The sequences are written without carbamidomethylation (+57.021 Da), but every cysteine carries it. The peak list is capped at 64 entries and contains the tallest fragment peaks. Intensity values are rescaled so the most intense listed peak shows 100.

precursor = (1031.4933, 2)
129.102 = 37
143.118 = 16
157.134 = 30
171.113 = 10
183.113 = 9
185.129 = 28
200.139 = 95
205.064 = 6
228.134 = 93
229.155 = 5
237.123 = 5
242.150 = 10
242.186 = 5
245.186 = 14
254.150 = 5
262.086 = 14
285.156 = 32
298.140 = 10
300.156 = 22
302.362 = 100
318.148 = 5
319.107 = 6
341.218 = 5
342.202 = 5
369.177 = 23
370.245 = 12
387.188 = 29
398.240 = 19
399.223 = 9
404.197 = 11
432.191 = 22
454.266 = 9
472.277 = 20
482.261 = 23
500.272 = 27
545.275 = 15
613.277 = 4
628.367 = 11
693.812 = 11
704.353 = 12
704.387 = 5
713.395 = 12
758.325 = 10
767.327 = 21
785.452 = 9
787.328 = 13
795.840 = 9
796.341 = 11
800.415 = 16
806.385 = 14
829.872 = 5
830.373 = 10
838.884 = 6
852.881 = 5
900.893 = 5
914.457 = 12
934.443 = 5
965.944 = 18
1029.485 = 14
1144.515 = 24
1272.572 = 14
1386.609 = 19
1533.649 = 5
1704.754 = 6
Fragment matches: y2 +IL at 245.19, b2 +AL at 185.13, b3 +D at 300.16, b4 +S at 387.19, b5 +L at 500.27, b6 +K at 628.37, b8 +GD at 800.42, b9 +N at 914.46, b10 +D at 1029.49, b11 +D at 1144.52, b12 +Q at 1272.57, b13 +N at 1386.61, b13++ at 693.81, b14 +M[Oxidation] at 1533.65, b14++ at 767.33, b15++ +G at 795.84, b18++ +INI at 965.94, y3-H2O at 341.22, y3-NH3 at 342.20, b4-H2O at 369.18, b5-H2O at 482.26, b14-H2O++ at 758.33, b15-NH3++ at 787.33, b17-NH3++ at 900.89, a2 at 157.13, a5 at 472.28, GIN internal at 285.16, M[Oxidation]GI internal at 318.15, NM[Oxidation]G internal at 319.11, GINI internal at 398.24, NM[Oxidation]GI internal at 432.19, b15++ iso1 at 796.34
ID: ALDSLKGDNDDQNM[Oxidation]GINIL 99%
PTMs: oxidation on M14
Molecular formula: C84H140N24O34S
Bond coverage: 15 of 18
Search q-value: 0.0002
Peptide ends: one end was not made by the enzyme

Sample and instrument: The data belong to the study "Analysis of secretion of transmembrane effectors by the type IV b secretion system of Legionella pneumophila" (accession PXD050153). The analysed material came from Legionella pneumophila. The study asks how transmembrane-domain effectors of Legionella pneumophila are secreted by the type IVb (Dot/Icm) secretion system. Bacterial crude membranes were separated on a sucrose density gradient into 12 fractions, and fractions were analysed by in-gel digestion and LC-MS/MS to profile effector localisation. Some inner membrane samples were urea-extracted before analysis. Proteins were digested with trypsin. The fragmentation method was HCD, and the measurements were made on Q Exactive.